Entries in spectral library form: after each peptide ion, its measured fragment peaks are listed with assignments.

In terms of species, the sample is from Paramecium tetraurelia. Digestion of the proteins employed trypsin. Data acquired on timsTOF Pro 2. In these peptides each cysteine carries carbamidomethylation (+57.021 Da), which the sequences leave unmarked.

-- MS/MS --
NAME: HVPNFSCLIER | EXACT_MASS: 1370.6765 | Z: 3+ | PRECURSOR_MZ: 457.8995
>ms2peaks
Peak: 97.417 / 67
Peak: 120.081 / 999 Imm-F
Peak: 129.101 / 67
Peak: 133.043 / 117 Imm-C(cam)
Peak: 136.076 / 259
Peak: 175.118 / 342 y1
Peak: 187.107 / 154
Peak: 199.181 / 134
Peak: 209.139 / 130 a2
Peak: 215.102 / 140
Peak: 237.134 / 601 b2
Peak: 246.125 / 85
Peak: 249.160 / 98
Peak: 279.894 / 76
Peak: 287.135 / 78 y2-NH3
Peak: 359.167 / 94
Peak: 417.244 / 493 y3
Peak: 448.231 / 284 b4
Peak: 473.283 / 328
Peak: 530.329 / 304 y4
Peak: 545.302 / 167
Peak: 586.369 / 147
Peak: 658.388 / 196
Peak: 690.364 / 604 y5
Peak: 699.450 / 112
Peak: 777.405 / 128
Peak: 905.370 / 102
Peak: 1335.377 / 154
Peak: 1397.664 / 124
Match probability: 0.99